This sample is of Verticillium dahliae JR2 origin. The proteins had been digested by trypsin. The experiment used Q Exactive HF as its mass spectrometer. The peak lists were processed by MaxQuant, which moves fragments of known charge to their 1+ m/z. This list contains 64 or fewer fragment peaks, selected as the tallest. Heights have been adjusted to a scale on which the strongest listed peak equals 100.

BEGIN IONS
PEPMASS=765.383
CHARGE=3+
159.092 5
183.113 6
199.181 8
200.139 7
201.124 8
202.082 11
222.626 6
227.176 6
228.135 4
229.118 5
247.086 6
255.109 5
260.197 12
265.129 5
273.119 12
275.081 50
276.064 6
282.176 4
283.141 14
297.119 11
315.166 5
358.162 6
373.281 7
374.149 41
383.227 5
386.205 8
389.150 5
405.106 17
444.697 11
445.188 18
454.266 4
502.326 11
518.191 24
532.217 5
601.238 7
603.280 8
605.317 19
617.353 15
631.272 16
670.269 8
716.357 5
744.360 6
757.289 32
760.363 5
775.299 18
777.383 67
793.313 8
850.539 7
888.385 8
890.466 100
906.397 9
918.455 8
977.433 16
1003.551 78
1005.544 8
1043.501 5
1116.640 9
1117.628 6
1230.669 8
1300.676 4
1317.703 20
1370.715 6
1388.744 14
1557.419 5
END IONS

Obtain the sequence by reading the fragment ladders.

For precursor m/z 765.383 and charge 3+: neutral mass 2293.127 Da.

We read the y series from the C-terminus, starting from water plus a proton (19.018):
y2 260.197: +241.179 = a gap, perhaps K + L/I
y3 373.281: +113.084 = L/I
y4 502.326: +129.045 = E
y5 617.353: +115.027 = D
y6 777.383: +160.030 = C(+57.02)
y7 890.466: +113.083 = L/I
y8 1003.551: +113.085 = L/I
y9 1116.640: +113.089 = L/I
y10 1230.669: +114.029 = N
y11 1317.703: +87.034 = S
y12 1388.744: +71.041 = A
Last y ion to MH+: 905.39 = a gap, not read here

b ions read from the N-terminal end; the starting point is a proton (1.007):
b2 275.081: +274.074 = a gap, perhaps C(+57.02) + N
b3 374.149: +99.068 = V
b4 445.188: +71.039 = A
b5 532.217: +87.029 = S
b? 793.313: +261.096 = a gap, perhaps C(+57.02) + T, or F + N, or M(+15.99) + N
b? 906.397: +113.084 = L/I
b? 977.433: +71.036 = A

Putting the steps together: (274.074 Da)VAS(261.096 Da)LASNLLLC(cam)DEL(241.179 Da). This is not a full sequence. Read L as L or I.

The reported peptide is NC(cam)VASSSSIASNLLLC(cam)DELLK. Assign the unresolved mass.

NC(cam) weighs 274.074, for the gap of 274.074.
SSS weighs 261.096, for the gap of 261.096.
LK weighs 241.179, for the gap of 241.179.
Peptide mass: 2293.129 Da (calculated).

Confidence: 99%
Peak labels:
183.113 → int(SI-18)
199.181 → int(LL-28)
200.139 → int(NL-28)
201.124 → int(SI)
202.082 → int(SN)
227.176 → int(LL)
228.135 → int(NL)
247.086 → a2
255.109 → int(ASN-18)
260.197 → y2
273.119 → int(ASN)
275.081 → b2
276.064 → int(C(cam)D)
315.166 → int(SNL)
358.162 → int(DEL)
373.281 → y3
374.149 → b3
386.205 → int(IASN)
389.150 → int(LC(cam)D)
405.106 → int(C(cam)DE)
445.188 → b4
502.326 → y4
518.191 → int(LC(cam)DE)
532.217 → b5
601.238 → b6-18
617.353 → y5
775.299 → b8-18
777.383 → y6
793.313 → b8
888.385 → b9-18
890.466 → y7
906.397 → b9
977.433 → b10
1003.551 → y8
1116.640 → y9
1230.669 → y10
1300.676 → y11-17
1317.703 → y11
1388.744 → y12